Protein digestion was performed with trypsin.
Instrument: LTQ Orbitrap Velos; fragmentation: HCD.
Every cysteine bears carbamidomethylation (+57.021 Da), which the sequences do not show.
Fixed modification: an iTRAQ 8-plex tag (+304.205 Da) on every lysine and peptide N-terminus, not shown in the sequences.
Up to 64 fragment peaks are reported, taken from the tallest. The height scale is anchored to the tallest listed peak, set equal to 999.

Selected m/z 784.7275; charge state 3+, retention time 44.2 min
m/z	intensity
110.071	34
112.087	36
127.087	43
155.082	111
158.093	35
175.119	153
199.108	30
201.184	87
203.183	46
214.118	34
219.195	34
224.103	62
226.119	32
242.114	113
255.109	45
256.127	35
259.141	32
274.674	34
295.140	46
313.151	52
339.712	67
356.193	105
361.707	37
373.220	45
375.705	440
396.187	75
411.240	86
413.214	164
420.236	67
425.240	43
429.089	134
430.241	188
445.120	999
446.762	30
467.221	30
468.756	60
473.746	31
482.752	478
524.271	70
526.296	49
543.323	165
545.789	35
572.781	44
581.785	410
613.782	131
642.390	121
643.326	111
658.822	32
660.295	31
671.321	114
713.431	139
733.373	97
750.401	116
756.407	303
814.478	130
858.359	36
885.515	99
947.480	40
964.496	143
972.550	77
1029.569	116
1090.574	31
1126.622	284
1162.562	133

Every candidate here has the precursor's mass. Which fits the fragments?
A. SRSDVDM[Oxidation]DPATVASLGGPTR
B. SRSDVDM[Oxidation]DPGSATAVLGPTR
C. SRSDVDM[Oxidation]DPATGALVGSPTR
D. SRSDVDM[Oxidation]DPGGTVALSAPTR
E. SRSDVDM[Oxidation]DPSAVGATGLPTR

SRSDVDM[Oxidation]DPGSATAVLGPTR, candidate B.

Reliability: 99%
Peak assignments: Imm-R-NH3 (112.087) | internal PG-CO (127.087) | internal PG (155.082) | y1-NH3 (158.093) | y1 (175.119) | internal PT (199.108) | internal PGS-H2O (224.103) | internal PGS (242.114) | internal GPT (256.127) | y2-NH3 (259.141) | b2 2+ (274.674) | internal PGSA (313.151) | y3-NH3 (356.193) | y3 (373.220) | b4 2+ (375.705) | y4-NH3 (413.214) | b5 2+ (425.240) | y4 (430.241) | b6-H2O 2+ (473.746) | b6 2+ (482.752) | y5-NH3 (526.296) | y5 (543.323) | b8 2+ (613.782) | y6 (642.390) | y7 (713.431) | b4-NH3 (733.373) | b4 (750.401) | y8 (814.478) | y9 (885.515) | b6-NH3 (947.480) | b6 (964.496) | y10 (972.550) | y11 (1029.569) | y12 (1126.622) | b8-CH4SO (1162.562)